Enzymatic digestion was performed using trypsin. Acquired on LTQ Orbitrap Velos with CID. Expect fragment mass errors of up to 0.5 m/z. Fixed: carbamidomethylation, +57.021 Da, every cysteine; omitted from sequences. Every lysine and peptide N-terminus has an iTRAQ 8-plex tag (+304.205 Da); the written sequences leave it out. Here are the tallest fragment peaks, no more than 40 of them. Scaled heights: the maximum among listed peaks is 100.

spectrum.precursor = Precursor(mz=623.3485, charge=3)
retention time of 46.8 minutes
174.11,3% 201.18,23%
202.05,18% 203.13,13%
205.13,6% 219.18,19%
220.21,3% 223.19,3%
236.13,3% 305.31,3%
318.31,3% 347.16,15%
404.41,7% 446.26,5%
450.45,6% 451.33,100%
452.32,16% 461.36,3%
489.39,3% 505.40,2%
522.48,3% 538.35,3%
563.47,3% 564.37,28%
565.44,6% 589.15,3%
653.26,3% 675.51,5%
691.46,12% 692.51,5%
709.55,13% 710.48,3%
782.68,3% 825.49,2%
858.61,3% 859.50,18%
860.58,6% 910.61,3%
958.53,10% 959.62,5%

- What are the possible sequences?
  1. VGDDPAVW(+31.99)QLK [90%]

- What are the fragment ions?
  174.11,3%[?] 201.18,23%[?]
202.05,18%[?] 203.13,13%[?]
205.13,6%[?] 219.18,19%[?]
220.21,3%[?] 223.19,3%[?]
236.13,3%[?] 305.31,3%[?]
318.31,3%[?] 347.16,15%[y3 2+]
404.41,7%[b1] 446.26,5%[?]
450.45,6%[?] 451.33,100%[y1]
452.32,16%[y1 isotope] 461.36,3%[b2]
489.39,3%[?] 505.40,2%[y5 2+]
522.48,3%[?] 538.35,3%[?]
563.47,3%[?] 564.37,28%[y2]
565.44,6%[y2 isotope] 589.15,3%[?]
653.26,3%[?] 675.51,5%[y3-NH3]
691.46,12%[b4] 692.51,5%[?]
709.55,13%[b10 2+] 710.48,3%[?]
782.68,3%[?] 825.49,2%[?]
858.61,3%[?] 859.50,18%[b6]
860.58,6%[b6 isotope] 910.61,3%[y4]
958.53,10%[b7] 959.62,5%[b7 isotope]

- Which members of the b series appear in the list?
  b1, b2, b4, b6, b7 and b10.

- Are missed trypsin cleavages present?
  Missed cleavages: none.

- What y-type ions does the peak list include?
  y1, y2, y3, y4 and y5.